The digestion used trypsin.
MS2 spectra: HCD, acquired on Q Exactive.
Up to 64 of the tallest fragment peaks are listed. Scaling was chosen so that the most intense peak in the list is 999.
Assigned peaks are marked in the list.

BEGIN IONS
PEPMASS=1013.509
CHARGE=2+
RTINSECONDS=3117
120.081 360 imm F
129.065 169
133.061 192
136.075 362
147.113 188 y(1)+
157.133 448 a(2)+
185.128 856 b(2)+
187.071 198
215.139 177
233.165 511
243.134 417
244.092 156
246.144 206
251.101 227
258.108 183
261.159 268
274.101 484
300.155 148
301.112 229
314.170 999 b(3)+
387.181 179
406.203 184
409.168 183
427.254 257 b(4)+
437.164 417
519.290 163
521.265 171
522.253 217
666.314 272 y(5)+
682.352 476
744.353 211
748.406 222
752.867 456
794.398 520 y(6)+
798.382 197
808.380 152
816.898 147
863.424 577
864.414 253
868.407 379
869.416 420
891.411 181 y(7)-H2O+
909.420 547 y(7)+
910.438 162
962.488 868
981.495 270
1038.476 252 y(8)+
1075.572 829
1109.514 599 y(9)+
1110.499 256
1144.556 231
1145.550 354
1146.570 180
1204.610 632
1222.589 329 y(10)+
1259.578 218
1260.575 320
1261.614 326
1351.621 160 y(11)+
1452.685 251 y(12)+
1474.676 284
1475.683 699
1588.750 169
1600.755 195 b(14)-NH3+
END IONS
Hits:
  ALELFTEIAEDKEQFDK (very strong, 99%)
Mods: none; Molecular formula: C91H140N20O32; Monoisotopic mass: 2024.9943 Da; Matched intensity: 30%